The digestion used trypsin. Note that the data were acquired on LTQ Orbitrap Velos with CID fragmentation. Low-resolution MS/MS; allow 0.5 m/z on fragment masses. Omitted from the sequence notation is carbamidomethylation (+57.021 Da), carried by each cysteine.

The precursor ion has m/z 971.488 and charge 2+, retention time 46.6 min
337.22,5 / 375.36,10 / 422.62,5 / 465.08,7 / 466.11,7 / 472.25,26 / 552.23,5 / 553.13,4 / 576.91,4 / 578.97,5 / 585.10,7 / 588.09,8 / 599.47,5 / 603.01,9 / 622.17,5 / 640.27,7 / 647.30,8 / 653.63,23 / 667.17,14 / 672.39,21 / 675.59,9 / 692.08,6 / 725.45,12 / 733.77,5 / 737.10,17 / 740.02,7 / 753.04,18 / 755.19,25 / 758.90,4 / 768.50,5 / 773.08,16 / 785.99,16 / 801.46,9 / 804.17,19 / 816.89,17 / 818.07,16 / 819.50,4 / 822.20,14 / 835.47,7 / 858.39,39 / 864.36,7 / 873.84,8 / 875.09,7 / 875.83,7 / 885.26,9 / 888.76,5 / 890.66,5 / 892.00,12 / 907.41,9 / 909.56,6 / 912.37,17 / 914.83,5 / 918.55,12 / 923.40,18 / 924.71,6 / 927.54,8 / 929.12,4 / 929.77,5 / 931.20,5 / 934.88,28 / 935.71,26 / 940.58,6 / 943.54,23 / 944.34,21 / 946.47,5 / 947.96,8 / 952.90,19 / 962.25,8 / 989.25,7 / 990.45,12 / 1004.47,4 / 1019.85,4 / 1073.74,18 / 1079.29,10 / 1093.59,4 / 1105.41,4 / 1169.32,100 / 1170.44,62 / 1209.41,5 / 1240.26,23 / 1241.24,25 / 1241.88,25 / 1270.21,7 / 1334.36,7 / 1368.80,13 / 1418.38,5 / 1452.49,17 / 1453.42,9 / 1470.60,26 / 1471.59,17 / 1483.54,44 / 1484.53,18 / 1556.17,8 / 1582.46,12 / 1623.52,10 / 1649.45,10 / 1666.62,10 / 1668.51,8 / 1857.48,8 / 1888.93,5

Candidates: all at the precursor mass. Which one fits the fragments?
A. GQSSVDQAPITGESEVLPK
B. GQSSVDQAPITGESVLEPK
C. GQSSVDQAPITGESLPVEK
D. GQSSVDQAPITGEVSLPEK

Option C: GQSSVDQAPITGESLPVEK.

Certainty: 99%
Explained peaks:
y3: 375.36
y4: 472.25
y6: 672.39
b8-H2O: 755.19
b8: 773.08
y7: 801.46
y16++: 835.47
y8: 858.39
y11: 1169.32
y11 isotope: 1170.44
y13: 1368.80
b15-H2O: 1452.49
b15-H2O isotope: 1453.42
b15: 1470.60
b15 isotope: 1471.59
y14: 1483.54
y14 isotope: 1484.53
b17: 1666.62